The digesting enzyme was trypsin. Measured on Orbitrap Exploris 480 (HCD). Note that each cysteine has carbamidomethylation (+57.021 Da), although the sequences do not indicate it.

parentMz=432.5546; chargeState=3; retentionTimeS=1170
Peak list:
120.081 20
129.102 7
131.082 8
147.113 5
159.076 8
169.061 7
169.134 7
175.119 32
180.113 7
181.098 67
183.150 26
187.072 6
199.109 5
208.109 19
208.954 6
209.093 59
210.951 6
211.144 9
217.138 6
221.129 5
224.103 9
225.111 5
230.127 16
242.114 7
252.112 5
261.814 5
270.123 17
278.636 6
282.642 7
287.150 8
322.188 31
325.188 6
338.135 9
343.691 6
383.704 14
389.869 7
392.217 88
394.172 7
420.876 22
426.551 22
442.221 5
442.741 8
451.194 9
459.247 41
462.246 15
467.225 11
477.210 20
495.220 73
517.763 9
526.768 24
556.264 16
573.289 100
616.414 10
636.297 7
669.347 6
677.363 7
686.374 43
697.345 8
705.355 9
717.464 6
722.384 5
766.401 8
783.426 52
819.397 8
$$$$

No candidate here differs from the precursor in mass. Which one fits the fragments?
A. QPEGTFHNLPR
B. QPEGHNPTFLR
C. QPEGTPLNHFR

C - QPEGTPLNHFR. Matches (b and y ions) = 4 for A, 2 for B and 11 for C.

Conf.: 99%
Peaks accounted for: 120.08 immonium F; 131.08 GT-28 internal; 159.08 GT internal; 169.06 EG-18 internal; 175.12 y1; 181.10 TP-18 internal; 183.15 PL-28 internal; 187.07 EG internal; 199.11 TP internal; 208.11 b2-18; 209.09 b2-17; 211.14 PL internal; 230.13 y3(2+); 252.11 NH internal; 278.64 y4-17(2+); 287.15 y4(2+); 322.19 y2; 325.19 PLN internal; 338.14 b3-17; 343.69 y5(2+); 383.70 y6-17(2+); 389.87 y10(3+); 392.22 y6(2+); 394.17 b4-18; 426.55 precursor-18(3+); 442.22 y3-17; 442.74 y7(2+); 459.25 y3; 462.25 y8-18(2+); 495.22 b5-18; 526.77 y9-18(2+); 556.26 y4-17; 573.29 y4; 669.35 y5-17; 686.37 y5; 705.36 b7-18; 766.40 y6-17; 783.43 y6; 819.40 b8-18